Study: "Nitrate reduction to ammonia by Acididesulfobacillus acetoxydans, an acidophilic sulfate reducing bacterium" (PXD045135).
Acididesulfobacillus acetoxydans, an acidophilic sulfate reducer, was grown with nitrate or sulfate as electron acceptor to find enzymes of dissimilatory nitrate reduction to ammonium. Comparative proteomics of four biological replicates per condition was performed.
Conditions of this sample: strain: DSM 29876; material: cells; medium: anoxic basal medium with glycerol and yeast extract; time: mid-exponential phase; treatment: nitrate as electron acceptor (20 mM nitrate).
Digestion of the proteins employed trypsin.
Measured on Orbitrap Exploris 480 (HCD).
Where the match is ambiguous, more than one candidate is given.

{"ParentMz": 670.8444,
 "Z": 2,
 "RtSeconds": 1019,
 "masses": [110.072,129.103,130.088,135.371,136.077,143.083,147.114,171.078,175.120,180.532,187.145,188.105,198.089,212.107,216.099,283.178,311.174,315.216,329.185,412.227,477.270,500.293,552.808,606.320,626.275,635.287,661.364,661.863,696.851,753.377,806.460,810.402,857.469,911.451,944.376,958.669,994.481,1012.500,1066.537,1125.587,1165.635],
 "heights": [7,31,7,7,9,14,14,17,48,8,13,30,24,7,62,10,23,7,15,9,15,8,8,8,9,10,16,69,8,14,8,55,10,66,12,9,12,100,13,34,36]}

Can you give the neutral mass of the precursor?
1339.674 Da, i.e. (m/z − 1.00728) × 2.

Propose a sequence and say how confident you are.
NTLTTGFEQTTK
Assignment confidence: confident, 99%
Runners-up: n/a

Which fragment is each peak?
129.103	y(1)-H2O
130.088	y(1)-NH3
147.114	y(1)
188.105	a(2)
198.089	b(2)-H2O
216.099	b(2)
311.174	b(3)-H2O
329.185	b(3)
412.227	b(4)-H2O
477.270	y(4)
606.320	y(5)
753.377	y(6)
810.402	y(7)
911.451	y(8)
994.481	y(9)-H2O
1012.500	y(9)
1125.587	y(10)

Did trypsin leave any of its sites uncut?
It has none.

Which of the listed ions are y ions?
y1, y4, y5, y6, y7, y8, y9 and y10.

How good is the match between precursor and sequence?
+9.2 ppm, based on a calculated m/z of 670.8383.

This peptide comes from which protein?
Transcriptional regulator Spx (DEACI_2614, A0A8S0W3U7), residues 220 to 231; it is shared, with other genes numbering 1.